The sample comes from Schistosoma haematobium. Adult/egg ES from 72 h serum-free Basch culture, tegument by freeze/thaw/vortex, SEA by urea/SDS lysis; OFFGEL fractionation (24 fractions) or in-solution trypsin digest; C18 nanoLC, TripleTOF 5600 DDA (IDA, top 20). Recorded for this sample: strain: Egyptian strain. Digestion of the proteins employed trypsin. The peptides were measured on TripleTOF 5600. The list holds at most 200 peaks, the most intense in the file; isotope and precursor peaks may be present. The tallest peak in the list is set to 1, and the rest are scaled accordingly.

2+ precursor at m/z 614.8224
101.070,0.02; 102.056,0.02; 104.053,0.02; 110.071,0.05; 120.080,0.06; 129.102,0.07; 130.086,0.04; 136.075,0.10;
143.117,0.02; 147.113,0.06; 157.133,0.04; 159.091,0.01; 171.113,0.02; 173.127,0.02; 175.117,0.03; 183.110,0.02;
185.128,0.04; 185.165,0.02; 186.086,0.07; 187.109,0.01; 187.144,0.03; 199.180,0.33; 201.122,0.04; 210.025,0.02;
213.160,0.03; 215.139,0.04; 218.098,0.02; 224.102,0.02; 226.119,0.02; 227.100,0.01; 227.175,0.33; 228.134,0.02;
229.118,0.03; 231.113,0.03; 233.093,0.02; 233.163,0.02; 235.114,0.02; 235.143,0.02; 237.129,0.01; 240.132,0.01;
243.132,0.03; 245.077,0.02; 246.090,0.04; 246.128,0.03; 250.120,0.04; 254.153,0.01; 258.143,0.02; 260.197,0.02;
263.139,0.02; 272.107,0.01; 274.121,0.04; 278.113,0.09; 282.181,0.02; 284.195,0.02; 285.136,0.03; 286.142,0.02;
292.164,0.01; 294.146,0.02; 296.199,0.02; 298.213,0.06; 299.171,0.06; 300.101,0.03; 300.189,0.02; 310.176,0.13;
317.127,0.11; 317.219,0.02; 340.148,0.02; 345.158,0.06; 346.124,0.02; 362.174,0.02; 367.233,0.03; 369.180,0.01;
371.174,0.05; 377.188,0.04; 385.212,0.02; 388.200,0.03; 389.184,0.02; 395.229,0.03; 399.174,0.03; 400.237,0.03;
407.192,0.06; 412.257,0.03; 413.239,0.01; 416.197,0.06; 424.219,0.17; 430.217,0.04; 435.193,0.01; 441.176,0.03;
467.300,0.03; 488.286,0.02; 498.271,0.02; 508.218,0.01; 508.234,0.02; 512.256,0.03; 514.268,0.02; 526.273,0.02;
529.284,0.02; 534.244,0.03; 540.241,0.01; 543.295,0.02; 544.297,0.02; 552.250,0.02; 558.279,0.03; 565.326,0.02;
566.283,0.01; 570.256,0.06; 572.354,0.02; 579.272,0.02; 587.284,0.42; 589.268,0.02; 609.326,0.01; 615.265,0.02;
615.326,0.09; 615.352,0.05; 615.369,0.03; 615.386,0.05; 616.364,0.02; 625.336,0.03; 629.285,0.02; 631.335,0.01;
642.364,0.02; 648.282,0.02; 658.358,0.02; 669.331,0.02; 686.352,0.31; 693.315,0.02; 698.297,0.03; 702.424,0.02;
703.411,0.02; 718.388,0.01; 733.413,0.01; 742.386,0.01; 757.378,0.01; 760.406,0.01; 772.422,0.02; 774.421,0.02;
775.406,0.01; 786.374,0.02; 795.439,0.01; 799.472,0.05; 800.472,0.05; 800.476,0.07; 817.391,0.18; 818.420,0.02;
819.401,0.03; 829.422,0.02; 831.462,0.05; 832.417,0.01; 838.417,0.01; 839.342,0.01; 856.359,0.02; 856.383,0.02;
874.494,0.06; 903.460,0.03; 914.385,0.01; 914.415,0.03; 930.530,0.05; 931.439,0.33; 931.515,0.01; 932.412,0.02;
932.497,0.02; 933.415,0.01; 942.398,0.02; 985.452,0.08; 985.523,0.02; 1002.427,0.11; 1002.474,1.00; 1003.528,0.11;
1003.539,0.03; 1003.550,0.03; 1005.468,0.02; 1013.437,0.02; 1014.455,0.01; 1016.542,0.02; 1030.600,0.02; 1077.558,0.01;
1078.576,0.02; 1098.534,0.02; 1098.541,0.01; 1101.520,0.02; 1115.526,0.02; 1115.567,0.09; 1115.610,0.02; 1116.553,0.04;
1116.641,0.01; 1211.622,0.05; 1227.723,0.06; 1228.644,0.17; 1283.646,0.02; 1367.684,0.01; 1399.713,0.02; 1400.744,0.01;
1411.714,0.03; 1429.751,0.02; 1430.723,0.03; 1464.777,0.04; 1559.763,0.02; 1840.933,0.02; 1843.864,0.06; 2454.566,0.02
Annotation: 147.11 (y(1)), 310.18 (y(2)), 424.22 (y(3)), 587.28 (y(4)), 686.35 (y(5)), 817.39 (y(6)), 931.44 (y(7)), 1002.47 (y(8)), 1115.57 (y(9)), 558.28 (y(9)^2), 227.18 (b(2)), 298.21 (b(3)), 412.26 (b(4)), 543.30 (b(5)), 642.36 (b(6)), 129.10 (y(1)-H2O), 130.09 (y(1)-NH3), 292.16 (y(2)-H2O), 407.19 (y(3)-NH3), 570.26 (y(4)-NH3), 669.33 (y(5)-NH3), 914.42 (y(7)-NH3), 985.45 (y(8)-NH3), 1098.53 (y(9)-NH3), 395.23 (b(4)-NH3), 526.27 (b(5)-NH3), 625.34 (b(6)-NH3), 199.18 (a(2)), 1228.64 (p), 157.13 (internal LA-CO), 185.13 (internal LA), 186.09 (internal AN), 218.10 (internal NM-CO), 235.14 (internal VY-CO), 246.09 (internal NM), 250.12 (internal YN-CO), 263.14 (internal VY), 278.11 (internal YN), 299.17 (internal LAN), 317.13 (internal ANM), 345.16 (internal NMV), 416.20 (internal ANMV), 441.18 (internal YNY), 104.05 (immonium M), 136.08 (immonium Y)
ID: LLANMVYNYK 99%
Mods: none; Mass error: -1.6 ppm; Intensity explained: 56%; Bonds covered: 9 of 9; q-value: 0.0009; Precursor neutral mass: 1227.630 Da; Residues the ladder does not order: none